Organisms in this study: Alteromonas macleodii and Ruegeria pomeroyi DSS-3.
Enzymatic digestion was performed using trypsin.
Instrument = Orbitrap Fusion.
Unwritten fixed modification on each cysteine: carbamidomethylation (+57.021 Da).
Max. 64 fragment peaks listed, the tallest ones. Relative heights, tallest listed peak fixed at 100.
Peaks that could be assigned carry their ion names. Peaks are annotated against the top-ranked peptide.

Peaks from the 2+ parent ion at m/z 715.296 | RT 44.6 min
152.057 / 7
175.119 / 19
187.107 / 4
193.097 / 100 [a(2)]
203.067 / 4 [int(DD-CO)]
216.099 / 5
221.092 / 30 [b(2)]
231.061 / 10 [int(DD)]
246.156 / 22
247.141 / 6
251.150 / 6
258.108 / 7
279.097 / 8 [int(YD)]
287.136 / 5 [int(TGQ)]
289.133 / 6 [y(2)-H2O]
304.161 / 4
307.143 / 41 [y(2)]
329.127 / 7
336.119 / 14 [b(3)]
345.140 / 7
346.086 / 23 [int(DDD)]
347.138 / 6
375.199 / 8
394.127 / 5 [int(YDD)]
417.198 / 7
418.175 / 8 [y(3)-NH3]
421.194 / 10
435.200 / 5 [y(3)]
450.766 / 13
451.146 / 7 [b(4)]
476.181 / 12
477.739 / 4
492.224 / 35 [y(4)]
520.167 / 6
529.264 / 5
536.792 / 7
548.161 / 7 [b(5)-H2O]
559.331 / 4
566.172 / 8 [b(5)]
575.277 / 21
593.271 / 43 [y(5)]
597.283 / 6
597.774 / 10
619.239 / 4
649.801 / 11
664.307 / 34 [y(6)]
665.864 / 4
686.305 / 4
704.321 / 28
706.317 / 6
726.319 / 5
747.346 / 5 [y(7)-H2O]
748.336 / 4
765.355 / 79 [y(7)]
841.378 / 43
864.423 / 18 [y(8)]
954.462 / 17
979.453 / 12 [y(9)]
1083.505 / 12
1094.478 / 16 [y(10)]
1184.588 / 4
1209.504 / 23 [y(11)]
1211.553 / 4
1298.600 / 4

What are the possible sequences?
GYDDDVTATGQCK
Probability correct: 0.99
Probable second peptide in the scan: MSQELHEAEEAR (2+), giving y(1) 175.119, y(2) 246.156, b(3) 347.138, y(3) 375.199, b(4) 476.181, y(5) 575.277, y(6) 704.321, b(6) 726.319, y(7) 841.378, y(8) 954.462, y(9) 1083.505, y(11) 1298.600